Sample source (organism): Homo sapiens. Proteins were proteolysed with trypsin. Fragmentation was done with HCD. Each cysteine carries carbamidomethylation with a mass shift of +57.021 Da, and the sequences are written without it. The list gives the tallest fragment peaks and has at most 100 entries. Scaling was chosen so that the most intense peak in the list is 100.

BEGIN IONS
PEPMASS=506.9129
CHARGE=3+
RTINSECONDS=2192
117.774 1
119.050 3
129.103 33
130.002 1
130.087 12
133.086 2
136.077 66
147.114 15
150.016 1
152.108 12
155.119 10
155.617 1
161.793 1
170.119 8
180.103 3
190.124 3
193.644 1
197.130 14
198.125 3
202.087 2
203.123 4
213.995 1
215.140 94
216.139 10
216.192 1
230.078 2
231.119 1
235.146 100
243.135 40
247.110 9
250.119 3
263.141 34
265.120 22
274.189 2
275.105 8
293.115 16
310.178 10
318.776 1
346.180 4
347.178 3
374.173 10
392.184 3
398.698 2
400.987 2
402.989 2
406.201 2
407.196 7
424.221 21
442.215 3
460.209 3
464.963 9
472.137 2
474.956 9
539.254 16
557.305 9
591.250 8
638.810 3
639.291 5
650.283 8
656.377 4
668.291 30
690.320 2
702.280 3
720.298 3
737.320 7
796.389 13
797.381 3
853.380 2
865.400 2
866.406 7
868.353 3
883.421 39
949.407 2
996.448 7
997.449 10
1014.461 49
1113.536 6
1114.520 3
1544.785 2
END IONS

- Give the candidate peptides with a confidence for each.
  - LEYVMSKEDNYK (firm)

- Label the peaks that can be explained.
  235.146 → internal YV-CO
215.140 → a2+
136.077 → Y immonium
1014.461 → y8+
243.135 → b2+
883.421 → y7+
263.141 → internal YV
129.103 → y1-H2O+
668.291 → y5+
265.120 → internal EY-CO
424.221 → y3+
539.254 → y4+
293.115 → internal EY
147.114 → y1+
796.389 → y6+
130.087 → y1-NH3+
374.173 → internal EYV-H2O
310.178 → y2+
275.105 → internal EY-H2O
650.283 → y5-H2O+
407.196 → y3-NH3+
996.448 → y8-H2O+
1113.536 → y9+
203.123 → internal VM-CO
442.215 → y7++
460.209 → internal SKED
392.184 → internal EYV
347.178 → internal MSK
406.201 → b3+
230.078 → internal DN
398.698 → y6++
231.119 → internal VM

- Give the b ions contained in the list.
  b2 and b3.

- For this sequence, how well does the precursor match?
  The m/z calculates to 506.9097, so the error is +6.4 ppm.